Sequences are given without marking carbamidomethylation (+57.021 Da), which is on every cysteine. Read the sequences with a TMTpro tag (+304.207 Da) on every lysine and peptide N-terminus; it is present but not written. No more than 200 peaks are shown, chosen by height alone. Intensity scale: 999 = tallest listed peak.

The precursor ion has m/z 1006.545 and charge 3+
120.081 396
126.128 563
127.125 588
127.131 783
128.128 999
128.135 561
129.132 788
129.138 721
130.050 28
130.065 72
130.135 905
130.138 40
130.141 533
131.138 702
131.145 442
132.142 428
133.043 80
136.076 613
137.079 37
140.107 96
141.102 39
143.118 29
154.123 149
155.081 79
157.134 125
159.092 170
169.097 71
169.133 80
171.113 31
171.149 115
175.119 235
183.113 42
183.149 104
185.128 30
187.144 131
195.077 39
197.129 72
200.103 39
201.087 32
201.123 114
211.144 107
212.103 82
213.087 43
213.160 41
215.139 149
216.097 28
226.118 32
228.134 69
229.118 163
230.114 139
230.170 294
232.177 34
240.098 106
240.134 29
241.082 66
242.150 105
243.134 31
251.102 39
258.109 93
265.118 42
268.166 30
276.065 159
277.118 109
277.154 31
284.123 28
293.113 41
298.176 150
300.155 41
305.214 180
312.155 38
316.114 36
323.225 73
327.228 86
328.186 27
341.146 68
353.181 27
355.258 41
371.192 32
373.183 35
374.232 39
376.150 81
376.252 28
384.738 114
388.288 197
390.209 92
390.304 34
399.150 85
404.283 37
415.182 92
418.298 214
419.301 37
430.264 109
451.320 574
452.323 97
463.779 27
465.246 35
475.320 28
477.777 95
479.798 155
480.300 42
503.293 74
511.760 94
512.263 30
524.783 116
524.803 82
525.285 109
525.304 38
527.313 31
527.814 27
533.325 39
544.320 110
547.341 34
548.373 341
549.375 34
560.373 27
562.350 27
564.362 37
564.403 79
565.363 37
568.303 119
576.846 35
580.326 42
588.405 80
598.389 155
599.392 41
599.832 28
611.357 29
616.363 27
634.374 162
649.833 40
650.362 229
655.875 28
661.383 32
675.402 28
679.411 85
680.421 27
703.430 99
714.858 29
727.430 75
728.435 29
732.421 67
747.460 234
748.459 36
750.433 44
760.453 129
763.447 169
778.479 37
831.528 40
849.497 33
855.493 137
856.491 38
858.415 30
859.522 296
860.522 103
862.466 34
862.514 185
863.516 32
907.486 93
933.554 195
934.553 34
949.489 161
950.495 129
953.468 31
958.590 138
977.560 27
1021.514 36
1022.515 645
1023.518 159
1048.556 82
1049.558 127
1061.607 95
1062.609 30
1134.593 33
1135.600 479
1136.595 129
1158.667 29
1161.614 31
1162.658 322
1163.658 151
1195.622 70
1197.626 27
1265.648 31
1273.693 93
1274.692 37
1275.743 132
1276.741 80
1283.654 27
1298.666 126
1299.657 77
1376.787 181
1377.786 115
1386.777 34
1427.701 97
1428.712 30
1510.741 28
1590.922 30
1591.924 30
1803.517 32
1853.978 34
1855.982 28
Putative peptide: LDTLCDLYETLTITQAVIFINTR
Confidence: 65%
Close rivals: LDTLCDLYETLTITQAVIFLNTR 35%
These differ only by I and L, which have the same mass.
Precursor neutral mass: 3016.613 Da
Annotated peaks, taking the likeliest candidate:
  175.12 y1
  390.21 y3
  503.29 y4
  650.36 y5
  763.45 y6
  862.51 y7
  933.55 y8
  1061.61 y9
  1162.66 y10
  1275.74 y11
  1376.79 y12
  1590.92 y14
  418.30 b1
  533.33 b2
  634.37 b3
  747.46 b4
  907.49 b5
  1022.52 b6
  1135.60 b7
  1298.67 b8
  1427.70 b9
  1855.98 b13
  373.18 y3-17
  616.36 b3-18
  1510.74 b10-18
  390.30 a1
  120.08 Imm-F
  133.04 Imm-C(cam)
  136.08 Imm-Y
  305.21 tag ion
  126.13 tag reporter
  127.13 tag reporter
  127.13 tag reporter
  128.13 tag reporter
  128.14 tag reporter
  129.13 tag reporter
  129.14 tag reporter
  130.14 tag reporter
  130.14 tag reporter
  130.14 tag reporter
  131.14 tag reporter
  131.15 tag reporter
  132.14 tag reporter
  137.08 Imm-Y iso1
  419.30 b1 iso1
  748.46 b4 iso1
  863.52 y7 iso1
  934.55 y8 iso1
  1023.52 b6 iso1
  1062.61 y9 iso1
  1136.60 b7 iso1
  1163.66 y10 iso1
  1276.74 y11 iso1
  1377.79 y12 iso1
  1428.71 b9 iso1
  1591.92 y14 iso1
Probable co-eluting peptide: IEGGSSNVFSMFEQTQIQEFK (3+), giving y1 451.32, b2 547.34, y2 598.39, b4 661.38, y3 727.43, y4 855.49, b7 949.49, b8 1048.56, b9 1195.62

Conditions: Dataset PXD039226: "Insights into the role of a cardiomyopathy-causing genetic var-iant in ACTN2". Source species: Mus musculus. Digestion: trypsin. The experiment used Q Exactive HF as its mass spectrometer.